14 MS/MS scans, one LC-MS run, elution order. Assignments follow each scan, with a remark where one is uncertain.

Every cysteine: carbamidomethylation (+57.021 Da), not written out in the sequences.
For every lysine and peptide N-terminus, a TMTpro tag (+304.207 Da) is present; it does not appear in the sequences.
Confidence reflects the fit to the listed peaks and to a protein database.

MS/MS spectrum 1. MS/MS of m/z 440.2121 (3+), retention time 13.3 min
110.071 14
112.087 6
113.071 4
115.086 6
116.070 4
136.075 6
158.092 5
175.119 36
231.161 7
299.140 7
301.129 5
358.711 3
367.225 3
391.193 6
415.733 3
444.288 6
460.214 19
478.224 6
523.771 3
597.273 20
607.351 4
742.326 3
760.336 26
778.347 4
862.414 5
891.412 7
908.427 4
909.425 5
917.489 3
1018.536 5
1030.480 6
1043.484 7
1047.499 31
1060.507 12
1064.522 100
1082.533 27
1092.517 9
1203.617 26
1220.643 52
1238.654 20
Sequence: RYHS(+79.97)SER
Match confidence: 99%
Next best: n/a
Theoretical neutral mass: 1317.6152 Da
Matched intensity: 32%
Residues whose order the peaks leave open: Y2-S4, S5-E6
Identified fragments: imm(H) = 110.071; imm(R-NH3) = 112.087; imm(Y) = 136.075; y1-NH3 = 158.092; y1 = 175.119; b1++ = 231.161; y5-H3PO4++ = 299.140; y3 = 391.193; b4-H3PO4++ = 415.733; y4-H3PO4 = 460.214; b6-H3PO4++ = 523.771; y5-H3PO4 = 597.273; b2-NH3 = 607.351; y6-H3PO4 = 760.336; b5-H3PO4 = 917.489

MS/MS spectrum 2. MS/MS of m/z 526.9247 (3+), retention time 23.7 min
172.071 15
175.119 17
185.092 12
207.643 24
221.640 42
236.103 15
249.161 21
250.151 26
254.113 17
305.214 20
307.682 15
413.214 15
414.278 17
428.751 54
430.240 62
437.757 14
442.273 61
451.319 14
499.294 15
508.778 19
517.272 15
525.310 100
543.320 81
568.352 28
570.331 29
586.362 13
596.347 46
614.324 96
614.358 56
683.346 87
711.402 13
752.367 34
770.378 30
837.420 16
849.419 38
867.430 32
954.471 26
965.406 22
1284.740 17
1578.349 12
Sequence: HTAPSS(+79.97)PSPGTR
Match confidence: 98%
Next best: n/a
Theoretical neutral mass: 1577.7524 Da
Matched intensity: 65%
Protein match: Transforming growth factor-beta receptor-associated protein 1 (Tgfbrap1, Q3UR70)
Species: Mus musculus
Residues whose order the peaks leave open: P4-S6, P9-T11
Identified fragments: y1 = 175.119; internal PS = 185.092; b1++ = 221.640; tag ion = 305.214; b3++ = 307.682; y4-NH3 = 413.214; a1 = 414.278; y4 = 430.240; b1 = 442.273; y5 = 517.272; b2-H2O = 525.310; b2 = 543.320; a3 = 586.362; b3-H2O = 596.347; y6 = 614.324; b3 = 614.358; y7-H3PO4 = 683.346; y8-H3PO4 = 770.378; y9-H3PO4 = 867.430; y9 = 965.406

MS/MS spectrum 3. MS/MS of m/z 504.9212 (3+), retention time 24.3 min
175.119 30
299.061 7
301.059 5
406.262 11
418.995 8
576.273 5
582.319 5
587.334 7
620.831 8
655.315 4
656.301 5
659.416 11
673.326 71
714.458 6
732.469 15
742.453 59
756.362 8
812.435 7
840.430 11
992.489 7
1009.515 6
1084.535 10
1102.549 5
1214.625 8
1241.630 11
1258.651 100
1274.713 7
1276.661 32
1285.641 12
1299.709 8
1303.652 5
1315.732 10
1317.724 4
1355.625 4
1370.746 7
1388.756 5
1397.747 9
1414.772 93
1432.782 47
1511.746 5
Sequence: TPRT(+79.97)PASQDR
Match confidence: 99%
Next best: n/a
Theoretical neutral mass: 1511.7418 Da
Matched intensity: 35%
Protein match: Cell division cycle 5-like protein (Cdc5l, Q6A068)
Species: Mus musculus
Residues whose order the peaks leave open: P2-R3, A6-D9
Identified fragments: y1 = 175.119; b1 = 406.262; y5 = 576.273; b9-H3PO4++ = 620.831; y6-H2O = 655.315; y6-NH3 = 656.301; b3 = 659.416; y6 = 673.326; b4-H3PO4 = 742.453; y7-H3PO4 = 756.362; a4 = 812.435; b4 = 840.430; y9-H3PO4 = 1009.515

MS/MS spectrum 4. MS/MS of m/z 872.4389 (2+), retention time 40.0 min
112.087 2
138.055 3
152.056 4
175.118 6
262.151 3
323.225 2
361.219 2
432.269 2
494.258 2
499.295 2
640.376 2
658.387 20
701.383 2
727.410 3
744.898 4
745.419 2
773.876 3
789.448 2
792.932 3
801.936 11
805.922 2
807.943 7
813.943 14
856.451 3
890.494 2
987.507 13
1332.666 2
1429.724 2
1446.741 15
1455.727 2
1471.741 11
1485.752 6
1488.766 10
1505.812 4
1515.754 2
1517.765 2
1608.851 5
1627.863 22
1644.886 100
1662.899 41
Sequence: QGSGRES(+79.97)PSLVSR
Match confidence: 80%
Next best: QGS(+79.97)GRESPSLVSR, probability 10%
Same sequence; the site is what is uncertain.
Protein match: Ataxin-2-like protein (Atxn2l, Q7TQH0)
Species: Mus musculus
Identified fragments (best match): imm(R-NH3) = 112.087; y1 = 175.118; y2 = 262.151; y3 = 361.219; y6-H2O = 640.376; y6 = 658.387; y7-H3PO4 = 727.410; y8-H3PO4 = 856.451

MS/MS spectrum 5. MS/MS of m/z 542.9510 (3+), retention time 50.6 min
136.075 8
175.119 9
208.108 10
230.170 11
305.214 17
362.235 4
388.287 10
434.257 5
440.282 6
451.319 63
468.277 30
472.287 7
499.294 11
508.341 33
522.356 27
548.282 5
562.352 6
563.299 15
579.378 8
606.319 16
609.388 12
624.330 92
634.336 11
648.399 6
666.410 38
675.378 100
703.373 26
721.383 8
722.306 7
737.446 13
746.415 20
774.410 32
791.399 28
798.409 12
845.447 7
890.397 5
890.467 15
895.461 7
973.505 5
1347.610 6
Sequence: YSS(+79.97)PAAGSAK
Match confidence: 75%
Next best: YS(+79.97)SPAAGSAK, probability 25%
Same sequence; the site is what is uncertain.
Protein match: Retinoblastoma-like protein 1 (Rbl1, Q64701)
Species: Mus musculus
Identified fragments (best match): imm(Y) = 136.075; tag ion = 305.214; a1 = 440.282; y1 = 451.319; b1 = 468.277; y2 = 522.356; y3 = 609.388; b3-H3PO4 = 624.330; y4-H2O = 648.399; y4 = 666.410; b4-H3PO4 = 721.383; b3 = 722.306; y5 = 737.446; b5 = 890.397

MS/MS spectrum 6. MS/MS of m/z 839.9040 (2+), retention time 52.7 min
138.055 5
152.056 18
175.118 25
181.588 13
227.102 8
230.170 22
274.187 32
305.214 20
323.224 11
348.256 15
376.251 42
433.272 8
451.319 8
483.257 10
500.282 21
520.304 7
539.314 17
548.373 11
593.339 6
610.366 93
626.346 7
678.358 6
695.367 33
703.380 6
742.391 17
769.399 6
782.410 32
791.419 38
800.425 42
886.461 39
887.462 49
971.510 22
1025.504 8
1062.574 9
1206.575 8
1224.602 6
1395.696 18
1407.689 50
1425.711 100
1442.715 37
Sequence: AYSS(+79.97)PSTTPEVR
Match confidence: 98%
Next best: n/a
Theoretical neutral mass: 1677.7936 Da
Matched intensity: 28%
Residues whose order the peaks leave open: P5-T8, P9-E10
Identified fragments: y1 = 175.118; y2 = 274.187; tag ion = 305.214; a1 = 348.256; b1 = 376.251; y4-NH3 = 483.257; y4 = 500.282; b2 = 539.314; b3 = 626.346; b4-H3PO4 = 695.367; y8 = 886.461

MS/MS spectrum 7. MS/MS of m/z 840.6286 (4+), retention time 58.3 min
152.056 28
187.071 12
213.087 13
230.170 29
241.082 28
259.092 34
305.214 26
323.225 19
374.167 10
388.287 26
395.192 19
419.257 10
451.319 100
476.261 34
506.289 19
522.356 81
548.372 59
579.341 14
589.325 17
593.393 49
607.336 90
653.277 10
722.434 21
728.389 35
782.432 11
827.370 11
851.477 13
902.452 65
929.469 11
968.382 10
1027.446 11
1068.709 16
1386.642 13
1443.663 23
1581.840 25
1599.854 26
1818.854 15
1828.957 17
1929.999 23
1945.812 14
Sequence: NSTPS(+79.97)EPDSGQGPPAEEEEGEEEAAK
Match confidence: 80%
Next best: NSTPSEPDS(+79.97)GQGPPAEEEEGEEEAAK, probability 5%
Same sequence; the site is what is uncertain.
Protein match: Hepatoma-derived growth factor (Hdgf, P51859)
Species: Mus musculus
Identified fragments (best match): internal EG = 187.071; internal PD = 213.087; internal EE-H2O = 241.082; internal EE = 259.092; tag ion = 305.214; internal PPAE = 395.192; b1 = 419.257; y1 = 451.319; b2 = 506.289; y2 = 522.356; a3 = 579.341; b3-H2O = 589.325; y3 = 593.393; b3 = 607.336; internal PPAEEE = 653.277; y4 = 722.434; y5 = 851.477; b6-H3PO4 = 902.452; b11-H3PO4 = 1386.642; b12-H3PO4 = 1443.663; y14 = 1818.854

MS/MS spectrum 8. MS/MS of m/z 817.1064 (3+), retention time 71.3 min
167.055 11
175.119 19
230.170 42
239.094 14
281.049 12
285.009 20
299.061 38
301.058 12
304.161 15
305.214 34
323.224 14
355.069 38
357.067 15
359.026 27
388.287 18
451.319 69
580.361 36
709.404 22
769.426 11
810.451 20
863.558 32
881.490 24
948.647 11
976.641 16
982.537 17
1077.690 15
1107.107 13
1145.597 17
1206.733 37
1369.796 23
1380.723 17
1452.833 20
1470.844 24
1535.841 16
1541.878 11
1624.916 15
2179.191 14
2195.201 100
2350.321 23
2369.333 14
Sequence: KGS(+79.97)ITEYTATEEK
Match confidence: 80%
Next best: KGSIT(+79.97)EYTATEEK, probability 15%
Same sequence; the site is what is uncertain.
Protein match: BCL2/adenovirus E1B 19 kDa protein-interacting protein 2 (Bnip2, O54940)
Species: Mus musculus
Identified fragments (best match): tag ion = 305.214; y1 = 451.319; y2 = 580.361; y3 = 709.404; y4 = 810.451; b3-H3PO4 = 863.558; y5 = 881.490; b4-H3PO4 = 976.641; y6 = 982.537; b5-H3PO4 = 1077.690; y7 = 1145.597; b6-H3PO4 = 1206.733; b7-H3PO4 = 1369.796; b8-H3PO4 = 1470.844; b9-H3PO4 = 1541.878

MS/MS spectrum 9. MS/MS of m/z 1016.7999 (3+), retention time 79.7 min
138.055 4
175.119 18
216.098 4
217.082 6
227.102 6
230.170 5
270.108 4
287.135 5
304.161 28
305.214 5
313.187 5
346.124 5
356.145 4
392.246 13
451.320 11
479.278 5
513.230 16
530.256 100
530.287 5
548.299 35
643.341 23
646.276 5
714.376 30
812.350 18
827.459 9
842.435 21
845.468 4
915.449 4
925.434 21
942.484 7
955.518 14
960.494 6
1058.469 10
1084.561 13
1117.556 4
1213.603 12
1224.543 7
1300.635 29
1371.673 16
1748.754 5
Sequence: SSS(+79.97)PSIDTTSDSQASEEIQALPEER
Match confidence: 98%
Next best: n/a
Theoretical neutral mass: 3047.3781 Da
Matched intensity: 89%
Protein match: Histone-lysine N-methyltransferase 2A (Kmt2a, P55200)
Species: Mus musculus
Residues whose order the peaks leave open: P4-D7, T8-Q13, P22-E23
Identified fragments: y1 = 175.119; internal SQ = 216.098; internal DT = 217.082; internal PE = 227.102; y2-NH3 = 287.135; y2 = 304.161; tag ion = 305.214; internal IQA = 313.187; internal SEE = 346.124; internal PEE = 356.145; b1 = 392.246; b2 = 479.278; y4-NH3 = 513.230; y4 = 530.256; b3-H3PO4 = 548.299; y5 = 643.341; b3 = 646.276; y6 = 714.376; b5-H2O = 812.350; y7 = 842.435; b6-H3PO4 = 845.468; b6-H2O = 925.434; y8 = 955.518; b7-H3PO4 = 960.494; b7 = 1058.469; y9 = 1084.561; y10 = 1213.603; y11 = 1300.635; y12 = 1371.673; b14 = 1748.754

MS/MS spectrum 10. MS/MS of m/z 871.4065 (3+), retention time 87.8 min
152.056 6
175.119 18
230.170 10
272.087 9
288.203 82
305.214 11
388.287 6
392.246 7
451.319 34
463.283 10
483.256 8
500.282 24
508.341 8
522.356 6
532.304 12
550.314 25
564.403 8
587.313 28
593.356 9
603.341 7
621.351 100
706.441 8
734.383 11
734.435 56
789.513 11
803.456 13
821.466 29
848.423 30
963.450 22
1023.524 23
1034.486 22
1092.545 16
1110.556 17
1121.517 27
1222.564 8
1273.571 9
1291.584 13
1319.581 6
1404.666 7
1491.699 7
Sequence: SASAISSDSIS(+79.97)TSADNFSPDLR
Match confidence: 95%
Next best: n/a
Theoretical neutral mass: 2611.1975 Da
Matched intensity: 85%
Protein match: Phosphatidylinositol-3,5-bisphosphate 3-phosphatase MTMR2 (Mtmr2, Q9Z2D1)
Species: Mus musculus
Residues whose order the peaks leave open: S7-D8, I10-S11, P19-D20
Identified fragments: y1 = 175.119; y2 = 288.203; tag ion = 305.214; b1 = 392.246; b2 = 463.283; y4-NH3 = 483.256; y4 = 500.282; b3-H2O = 532.304; b3 = 550.314; y5 = 587.313; a4 = 593.356; b4-H2O = 603.341; b4 = 621.351; a5 = 706.441; y6 = 734.383; b5 = 734.435; b6-H2O = 803.456; b6 = 821.466; y7 = 848.423; y8 = 963.450; b8 = 1023.524; y9 = 1034.486; b9-H2O = 1092.545; b9 = 1110.556; y10 = 1121.517; y11 = 1222.564; y12-H3PO4 = 1291.584; y13-H3PO4 = 1404.666; b12 = 1491.699

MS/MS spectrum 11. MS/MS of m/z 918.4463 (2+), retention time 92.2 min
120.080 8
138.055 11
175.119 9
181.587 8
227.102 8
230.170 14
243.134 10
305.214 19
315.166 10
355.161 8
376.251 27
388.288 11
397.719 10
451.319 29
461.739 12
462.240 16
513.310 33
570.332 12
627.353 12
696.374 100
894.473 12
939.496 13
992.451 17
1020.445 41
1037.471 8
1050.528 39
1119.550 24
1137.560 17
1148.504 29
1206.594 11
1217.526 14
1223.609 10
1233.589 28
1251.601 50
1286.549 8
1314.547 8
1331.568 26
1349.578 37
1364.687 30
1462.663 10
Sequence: AHGGS(+79.97)PEQSNLLEI
Match confidence: 99%
Next best: n/a
Theoretical neutral mass: 1834.8787 Da
Matched intensity: 70%
Protein match: Transcription factor Sp7 (Sp7, Q8VI67)
Species: Mus musculus
Residues whose order the peaks leave open: S5-E7, S9-N10, L12-I14
Identified fragments: internal PE = 227.102; y2-H2O = 243.134; tag ion = 305.214; internal SNL = 315.166; internal PEQ = 355.161; b1 = 376.251; b7-H3PO4++ = 461.739; b2 = 513.310; b3 = 570.332; b4 = 627.353; b5-H3PO4 = 696.374; a7 = 992.451; b7 = 1020.445; b8-H3PO4 = 1050.528; b9-H3PO4 = 1137.560; b8 = 1148.504; b9-H2O = 1217.526; b10-H3PO4 = 1251.601; b10-H2O = 1331.568; b10 = 1349.578; b11-H3PO4 = 1364.687; b11 = 1462.663

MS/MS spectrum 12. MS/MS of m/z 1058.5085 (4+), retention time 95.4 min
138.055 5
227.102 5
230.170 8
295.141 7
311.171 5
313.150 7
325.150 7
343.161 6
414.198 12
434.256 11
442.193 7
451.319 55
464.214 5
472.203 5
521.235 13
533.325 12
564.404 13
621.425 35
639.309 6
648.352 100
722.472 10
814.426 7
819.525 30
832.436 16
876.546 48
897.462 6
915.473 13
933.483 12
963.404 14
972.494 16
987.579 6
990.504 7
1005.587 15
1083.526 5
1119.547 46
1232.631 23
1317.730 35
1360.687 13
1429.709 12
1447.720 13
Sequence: EVDPSTGELQSLQM(+15.99)PES(+79.97)EGPSSLDPSQEGPTGLK
Match confidence: 35%
Next best: EVDPSTGELQSLQM(+15.99)PESEGPS(+79.97)SLDPSQEGPTGLK, probability 30%; EVDPSTGELQSLQM(+15.99)PESEGPSS(+79.97)LDPSQEGPTGLK, probability 30%
Same sequence; the site is what is uncertain.
Protein match: Sequestosome-1 (Sqstm1, Q64337)
Species: Mus musculus
Identified fragments (best match): internal PE = 227.102; internal PSQ-H2O = 295.141; internal PSQ = 313.150; internal PSTG = 343.161; b1 = 434.256; internal PSQE = 442.193; y1 = 451.319; internal PSTGE = 472.203; b2 = 533.325; y2 = 564.404; y3 = 621.425; b3 = 648.352; y4 = 722.472; b5-H2O = 814.426; y5 = 819.525; b5 = 832.436; y6 = 876.546; b6-H2O = 915.473; b6 = 933.483; b7-H2O = 972.494; y7-H2O = 987.579; b7 = 990.504; y7 = 1005.587; b8 = 1119.547; b9 = 1232.631; y10 = 1317.730; b10 = 1360.687; b11-H2O = 1429.709; b11 = 1447.720

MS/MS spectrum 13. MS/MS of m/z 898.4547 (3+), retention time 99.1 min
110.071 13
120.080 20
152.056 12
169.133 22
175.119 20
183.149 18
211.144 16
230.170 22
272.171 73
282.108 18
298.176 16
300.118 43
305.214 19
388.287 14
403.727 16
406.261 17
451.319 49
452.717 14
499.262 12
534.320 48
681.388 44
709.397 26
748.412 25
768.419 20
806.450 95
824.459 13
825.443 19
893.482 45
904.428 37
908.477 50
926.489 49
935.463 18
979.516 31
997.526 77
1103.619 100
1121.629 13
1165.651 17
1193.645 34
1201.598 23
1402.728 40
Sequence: TQFSGTAPVPSDPLSPPLSAS(+79.97)PR
Match confidence: 80%
Next best: TQFSGTAPVPSDPLSPPLS(+79.97)ASPR, probability 20%
Same sequence; the site is what is uncertain.
Protein match: Neuronal PAS domain-containing protein 3 (Npas3, Q9QZQ0)
Species: Mus musculus
Identified fragments (best match): imm(F) = 120.080; y1 = 175.119; internal PL-CO = 183.149; internal PL = 211.144; y2 = 272.171; internal PSD-H2O = 282.108; internal PLS = 298.176; internal PSD = 300.118; tag ion = 305.214; y8-H3PO4++ = 403.727; b1 = 406.261; y8++ = 452.717; y5-H3PO4 = 499.262; b2 = 534.320; b3 = 681.388; y7-H3PO4 = 709.397; b4 = 768.419; y8-H3PO4 = 806.450; b5 = 825.443; y9-H3PO4 = 893.482; y8 = 904.428; b6-H2O = 908.477; b6 = 926.489; b7-H2O = 979.516; b7 = 997.526; y11-H3PO4 = 1103.619; a9 = 1165.651; b9 = 1193.645; y11 = 1201.598; y14-H3PO4 = 1402.728

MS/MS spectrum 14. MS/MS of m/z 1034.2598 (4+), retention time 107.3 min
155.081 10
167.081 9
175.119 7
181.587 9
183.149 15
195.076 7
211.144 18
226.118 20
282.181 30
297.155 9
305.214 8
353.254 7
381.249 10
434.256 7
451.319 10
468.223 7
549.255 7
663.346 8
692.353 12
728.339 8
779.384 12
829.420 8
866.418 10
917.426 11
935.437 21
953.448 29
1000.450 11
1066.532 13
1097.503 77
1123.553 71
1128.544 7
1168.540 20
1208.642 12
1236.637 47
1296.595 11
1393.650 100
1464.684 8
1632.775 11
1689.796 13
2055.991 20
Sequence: ENSGSSSIGIPIAVPTPS(+79.97)PPTAGPAAPGAAPGSQYGTMTR
Match confidence: 55%
Next best: ENSGSSSIGIPIAVPT(+79.97)PSPPTAGPAAPGAAPGSQYGTMTR, probability 35%
Same sequence; the site is what is uncertain.
Identified fragments (best match): internal GP = 155.081; y1 = 175.119; internal IP-CO = 183.149; internal IP = 211.144; internal AGP = 226.118; internal PIA = 282.181; internal AGPA = 297.155; tag ion = 305.214; internal IGIP = 381.249; b1 = 434.256; y10++ = 549.255; b4 = 692.353; y6 = 728.339; b5 = 779.384; b6 = 866.418; b7-H2O = 935.437; b7 = 953.448; y9 = 1000.450; b8 = 1066.532; y10 = 1097.503; b9 = 1123.553; y11 = 1168.540; a10 = 1208.642; b10 = 1236.637; y13 = 1296.595; y14 = 1393.650; y15 = 1464.684; y17 = 1632.775; y18 = 1689.796; y22 = 2055.991

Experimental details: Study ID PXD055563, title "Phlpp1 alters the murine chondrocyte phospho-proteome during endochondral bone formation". organism=Mus musculus. The study asks whether the phosphatases Phlpp1 and Phlpp2 regulate endochondral ossification and how their loss changes chondrocyte signaling. Chondrocytes from wild type, Phlpp1-/-, Phlpp2-/- and Phlpp1/2 double knockout mice were profiled by TMTpro-multiplexed total and phospho-proteomics, alongside transcriptomics. Sample conditions: material: chondrocytes; extract: phosphopeptide enriched (Fe-NTA); fraction: 11. Protease used: trypsin. Spectra from Orbitrap Fusion Lumos.